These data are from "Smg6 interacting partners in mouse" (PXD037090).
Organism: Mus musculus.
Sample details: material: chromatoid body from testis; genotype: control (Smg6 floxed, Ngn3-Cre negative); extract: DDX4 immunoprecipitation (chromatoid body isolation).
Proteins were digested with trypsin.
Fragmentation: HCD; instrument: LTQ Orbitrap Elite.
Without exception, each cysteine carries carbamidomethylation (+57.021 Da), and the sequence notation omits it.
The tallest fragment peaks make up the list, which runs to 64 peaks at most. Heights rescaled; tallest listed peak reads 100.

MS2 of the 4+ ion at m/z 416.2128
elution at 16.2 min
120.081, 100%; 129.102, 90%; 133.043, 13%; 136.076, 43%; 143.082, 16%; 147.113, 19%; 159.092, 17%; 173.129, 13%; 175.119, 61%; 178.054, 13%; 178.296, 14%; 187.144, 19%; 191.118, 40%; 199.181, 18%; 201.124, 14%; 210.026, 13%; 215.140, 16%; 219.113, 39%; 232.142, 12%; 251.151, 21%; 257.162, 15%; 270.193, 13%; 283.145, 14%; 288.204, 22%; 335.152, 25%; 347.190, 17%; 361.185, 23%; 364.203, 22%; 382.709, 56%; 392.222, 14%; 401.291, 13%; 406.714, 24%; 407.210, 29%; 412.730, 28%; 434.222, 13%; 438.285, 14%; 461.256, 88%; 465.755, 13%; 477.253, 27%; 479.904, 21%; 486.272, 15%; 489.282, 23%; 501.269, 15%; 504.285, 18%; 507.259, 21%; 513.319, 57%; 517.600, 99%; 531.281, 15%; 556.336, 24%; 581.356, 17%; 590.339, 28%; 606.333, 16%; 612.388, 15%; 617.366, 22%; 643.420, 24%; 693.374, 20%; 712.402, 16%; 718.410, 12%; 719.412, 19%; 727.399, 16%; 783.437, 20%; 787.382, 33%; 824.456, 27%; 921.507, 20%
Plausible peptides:
* AACKFYPPHILCGK (prob. 99%)
Mods: only the fixed ones; Calculated mass: 1660.8218 Da; Precursor error: +0.2 ppm; Intensity explained: 33%; Bond coverage: 7 of 13; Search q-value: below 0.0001; Source protein: Testis-specific gene A8 protein (Tsga8, Q9JJL0); Residues: 23-36; Measured neutral mass: 1660.822 Da; Order taken from the database: C3-Y6, L11-G13
Ion assignments: {"120.081": "immonium F", "129.102": "y1-H2O", "133.043": "immonium C(cam)", "136.076": "immonium Y", "143.082": "b2", "147.113": "y1", "364.203": "y6++", "412.730": "y7++", "461.256": "y8++", "477.253": "y4", "507.259": "y12+++", "590.339": "y5", "727.399": "y6", "824.456": "y7", "921.507": "y8"}